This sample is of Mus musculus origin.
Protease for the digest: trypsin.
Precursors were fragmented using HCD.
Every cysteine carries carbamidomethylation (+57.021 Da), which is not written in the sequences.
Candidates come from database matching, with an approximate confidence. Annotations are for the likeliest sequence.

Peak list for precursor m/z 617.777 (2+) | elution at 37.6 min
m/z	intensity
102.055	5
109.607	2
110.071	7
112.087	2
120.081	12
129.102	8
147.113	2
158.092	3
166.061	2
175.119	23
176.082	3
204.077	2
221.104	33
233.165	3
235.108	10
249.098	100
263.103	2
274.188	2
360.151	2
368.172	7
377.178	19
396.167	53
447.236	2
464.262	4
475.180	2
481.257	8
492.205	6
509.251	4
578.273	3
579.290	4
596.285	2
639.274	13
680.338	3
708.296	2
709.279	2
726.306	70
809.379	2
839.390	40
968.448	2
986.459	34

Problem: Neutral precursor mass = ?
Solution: 1233.539 Da. Working: subtract the proton mass 1.00728 from the m/z, then multiply by 2.

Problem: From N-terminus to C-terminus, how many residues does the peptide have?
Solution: Peptide length = 10 residues.

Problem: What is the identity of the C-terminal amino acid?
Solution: The residue is arginine (R).

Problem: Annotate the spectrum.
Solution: 175.12 y(1), 377.18 y(3), 492.21 y(4), 639.27 y(5), 726.31 y(6), 839.39 y(7), 986.46 y(8), 249.10 b(2), 396.17 b(3), 509.25 b(4), 596.29 b(5), 158.09 y(1)-NH3, 360.15 y(3)-NH3, 475.18 y(4)-NH3, 708.30 y(6)-H2O, 709.28 y(6)-NH3, 968.45 y(8)-H2O, 578.27 b(5)-H2O, 221.10 a(2), 368.17 a(3), 481.26 a(4), 235.11 int SF, 263.10 int FD, 110.07 imm. H, 112.09 imm. R-NH3, 120.08 imm. F

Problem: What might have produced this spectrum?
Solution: [Gln->pyro-Glu]-QHFISFDSDR
Match confidence: 0.99
Other candidates: none in contention

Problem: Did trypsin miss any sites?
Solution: The peptide contains none.

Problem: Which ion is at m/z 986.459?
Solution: The signal at m/z 986.459 is annotated y(8): the last 8 residues (FISFDSDR), charge 1+.